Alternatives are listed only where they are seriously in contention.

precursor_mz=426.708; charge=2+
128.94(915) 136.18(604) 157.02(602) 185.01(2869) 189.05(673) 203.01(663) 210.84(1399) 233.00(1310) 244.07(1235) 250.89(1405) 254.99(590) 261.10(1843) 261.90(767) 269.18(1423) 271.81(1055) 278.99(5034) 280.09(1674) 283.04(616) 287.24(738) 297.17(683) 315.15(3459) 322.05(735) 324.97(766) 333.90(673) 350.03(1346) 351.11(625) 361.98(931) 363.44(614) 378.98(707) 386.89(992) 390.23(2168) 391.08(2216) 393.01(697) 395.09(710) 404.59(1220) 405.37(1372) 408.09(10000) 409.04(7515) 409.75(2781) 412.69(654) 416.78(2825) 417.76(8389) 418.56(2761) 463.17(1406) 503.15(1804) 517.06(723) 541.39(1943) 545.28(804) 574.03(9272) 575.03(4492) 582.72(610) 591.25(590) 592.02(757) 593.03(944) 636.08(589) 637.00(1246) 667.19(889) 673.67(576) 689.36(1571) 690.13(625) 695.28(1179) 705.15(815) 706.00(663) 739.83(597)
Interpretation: YDALENK 99%
Modified residues: none
Chemical formula: C37H57N9O14
Theoretical neutral mass: 851.4025 Da
Explained intensity: 24%
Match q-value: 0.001
Neutral mass: 851.401 Da
Residues whose order the peaks leave open: N6-K7
Assignments:
128.94: y(1)-H2O
244.07: y(2)-NH3
261.10: y(2)
278.99: b(2)
322.05: a(3)
350.03: b(3)
390.23: y(3)
417.76: precursor-H2O++
463.17: b(4)
503.15: y(4)
689.36: y(6)

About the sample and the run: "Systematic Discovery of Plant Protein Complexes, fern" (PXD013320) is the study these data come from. The sample originates from Ceratopteris richardii. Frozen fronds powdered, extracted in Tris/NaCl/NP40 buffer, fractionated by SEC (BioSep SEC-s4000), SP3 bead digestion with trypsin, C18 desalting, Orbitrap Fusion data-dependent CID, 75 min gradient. Conditions of this sample: run type: fraction series; material: frond extract; extract: native extract, size exclusion chromatography. The peptides result from digestion with trypsin. Tandem mass spectra were obtained on Orbitrap Fusion. Fragment masses are of low resolution, good to about 0.5 m/z.